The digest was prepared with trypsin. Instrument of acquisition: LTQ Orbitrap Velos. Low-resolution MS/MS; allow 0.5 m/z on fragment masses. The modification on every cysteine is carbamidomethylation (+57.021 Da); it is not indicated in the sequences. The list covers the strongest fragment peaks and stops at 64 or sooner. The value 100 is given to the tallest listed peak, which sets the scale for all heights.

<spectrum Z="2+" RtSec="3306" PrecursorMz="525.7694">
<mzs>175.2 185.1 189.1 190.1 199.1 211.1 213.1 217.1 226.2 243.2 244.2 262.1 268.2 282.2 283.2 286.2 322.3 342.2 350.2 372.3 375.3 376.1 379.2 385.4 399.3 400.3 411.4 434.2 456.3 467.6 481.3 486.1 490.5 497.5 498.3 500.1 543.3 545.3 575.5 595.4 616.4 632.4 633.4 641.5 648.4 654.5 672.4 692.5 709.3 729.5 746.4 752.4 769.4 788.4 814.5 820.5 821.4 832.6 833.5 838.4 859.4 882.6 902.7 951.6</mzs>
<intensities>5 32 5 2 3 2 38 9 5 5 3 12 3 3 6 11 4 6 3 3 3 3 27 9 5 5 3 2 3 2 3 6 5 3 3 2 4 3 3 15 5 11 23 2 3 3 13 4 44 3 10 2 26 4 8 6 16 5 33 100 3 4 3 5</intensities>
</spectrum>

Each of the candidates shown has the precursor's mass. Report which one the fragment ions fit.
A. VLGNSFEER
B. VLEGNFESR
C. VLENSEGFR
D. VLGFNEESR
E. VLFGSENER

C

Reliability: firm, 99%
Annotated peaks: 175.2 = y1, 322.3 = y2, 379.2 = y3, 595.4 = y5, 709.3 = y6, 838.4 = y7, 213.1 = b2, 342.2 = b3, 456.3 = b4, 543.3 = b5, 672.4 = b6, 820.5 = y7-H2O, 821.4 = y7-NH3, 859.4 = b8-NH3, 185.1 = a2